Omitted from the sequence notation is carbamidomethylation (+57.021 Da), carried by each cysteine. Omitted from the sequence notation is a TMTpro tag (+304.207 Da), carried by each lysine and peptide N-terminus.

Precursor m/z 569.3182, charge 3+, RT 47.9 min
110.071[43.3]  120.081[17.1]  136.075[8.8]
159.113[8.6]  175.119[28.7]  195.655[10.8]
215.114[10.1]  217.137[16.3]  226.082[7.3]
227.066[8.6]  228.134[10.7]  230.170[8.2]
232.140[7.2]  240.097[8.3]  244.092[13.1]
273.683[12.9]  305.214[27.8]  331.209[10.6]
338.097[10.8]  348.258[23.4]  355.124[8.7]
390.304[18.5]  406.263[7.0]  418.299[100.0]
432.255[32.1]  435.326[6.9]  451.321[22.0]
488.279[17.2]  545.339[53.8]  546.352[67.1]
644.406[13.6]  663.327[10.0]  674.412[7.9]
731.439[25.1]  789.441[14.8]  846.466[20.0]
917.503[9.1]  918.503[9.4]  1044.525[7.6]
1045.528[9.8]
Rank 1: IQQDADSVITVGR (99%)
PTMs: only the fixed ones | Theoretical neutral mass: 1704.9331 Da | Share of listed intensity explained: 65% | Bond coverage: 12 of 12 | Organism: Homo sapiens | Precursor neutral mass: 1704.933 Da | Residues the ladder does not order: none
Identified fragments:
* 418.299 = b1
* 546.352 = b2
* 545.339 = y5
* 432.255 = y4
* 175.119 = y1
* 305.214 = intact tag
* 731.439 = y7
* 846.466 = y8
* 390.304 = a1
* 789.441 = b4
* 644.406 = y6
* 244.092 = int. QD
* 331.209 = y3
* 215.114 = y2-NH3
* 1045.528 = b7-H2O iso1
* 918.503 = y9 iso1
* 917.503 = y9
* 674.412 = b3
* 1044.525 = b7-H2O
* 232.140 = y2

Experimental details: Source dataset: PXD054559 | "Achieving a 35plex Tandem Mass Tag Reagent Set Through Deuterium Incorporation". This sample is of Homo sapiens origin. Sample details: material: cells. The proteins had been digested by trypsin. The fragmentation method was HCD.